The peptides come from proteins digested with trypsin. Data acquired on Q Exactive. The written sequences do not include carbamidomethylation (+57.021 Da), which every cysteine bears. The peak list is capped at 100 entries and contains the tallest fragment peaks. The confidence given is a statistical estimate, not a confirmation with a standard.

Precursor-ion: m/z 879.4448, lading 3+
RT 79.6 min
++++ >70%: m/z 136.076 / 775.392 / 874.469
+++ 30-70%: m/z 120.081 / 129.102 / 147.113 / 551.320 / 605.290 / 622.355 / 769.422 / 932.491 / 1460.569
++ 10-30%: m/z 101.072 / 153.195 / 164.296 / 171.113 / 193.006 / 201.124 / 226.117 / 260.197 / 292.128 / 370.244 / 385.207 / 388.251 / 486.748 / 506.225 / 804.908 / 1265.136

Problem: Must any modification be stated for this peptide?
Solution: The answer is no.

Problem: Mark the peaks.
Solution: 147.113 (y1) | 260.197 (y2) | 388.251 (y3) | 551.320 (y4) | 622.355 (y5) | 769.422 (y6) | 932.491 (y7) | 506.225 (b4) | 605.290 (b5) | 775.392 (b7) | 874.469 (b8) | 129.102 (y1-H2O) | 370.244 (y3-H2O) | 226.117 (b2-H2O) | 171.113 (internal-VA) | 201.124 (internal-LS) | 292.128 (internal-YQ) | 385.207 (internal-DVVA) | 101.072 (imm. Q) | 120.081 (imm. F) | 136.076 (imm. Y)

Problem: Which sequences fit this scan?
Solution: DKFDVVAVVDLSTDAEYFAYQLK (very strong)